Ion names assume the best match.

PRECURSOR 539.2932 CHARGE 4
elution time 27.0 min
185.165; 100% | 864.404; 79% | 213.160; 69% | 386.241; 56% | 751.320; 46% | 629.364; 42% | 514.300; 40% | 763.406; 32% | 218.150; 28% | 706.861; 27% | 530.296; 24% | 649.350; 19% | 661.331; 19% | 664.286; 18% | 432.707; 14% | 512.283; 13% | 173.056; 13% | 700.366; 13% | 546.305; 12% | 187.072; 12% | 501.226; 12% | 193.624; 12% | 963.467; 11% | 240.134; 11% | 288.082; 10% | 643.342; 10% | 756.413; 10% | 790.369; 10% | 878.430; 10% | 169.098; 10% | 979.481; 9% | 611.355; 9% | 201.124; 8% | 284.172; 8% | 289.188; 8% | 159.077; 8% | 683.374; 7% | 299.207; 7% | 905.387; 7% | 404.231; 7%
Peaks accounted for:
mz,ion
218.150,y2+ +AK
289.188,y3+ +A
514.300,y6+ +GAP
643.342,y7+ +E
700.366,y8+ +G
649.350,y14++
706.861,y15++ +D
763.406,y16++ +I
299.207,b3+ +KAV
386.241,b4+ +S
193.624,b4++
530.296,b6+ +GS
629.364,b7+ +V
756.413,b16++
201.124,y2-NH3+
512.283,b6-H2O+
611.355,b7-H2O+
683.374,b14-H2O++
159.077,int SA
169.098,int AP
187.072,int GE
240.134,int APA
Top candidate: KAVSGSVIDSRPVSAGEGAPAAK (99%)
Modifications: none; Formula: C91H156N28O32; Theoretical neutral mass: 2153.1440 Da; Error: -0.2 ppm; Intensity explained: 47%; Bonds covered: 11 of 22; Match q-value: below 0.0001; Protein: Phage tail protein (Pden_1996, A1B3J4); Residues: 47-69; Taxon: Paracoccus denitrificans; Measured neutral mass: 2153.144 Da
Probable co-eluting peptide: IVLSYGC(+57.02)HK [z=2] - b2+ 213.160, y2+ 284.172, y4+ 501.226, y5+ 664.286, y6+ 751.320, y7+ 864.404

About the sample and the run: Species of origin: Paracoccus denitrificans PD1222. Recorded for this sample: strain: PD1222; material: cells; time: mid-exponential phase; extract: SDS lysate, tryptic peptides (SP3). Proteins were proteolysed with trypsin. These spectra were measured on Q Exactive.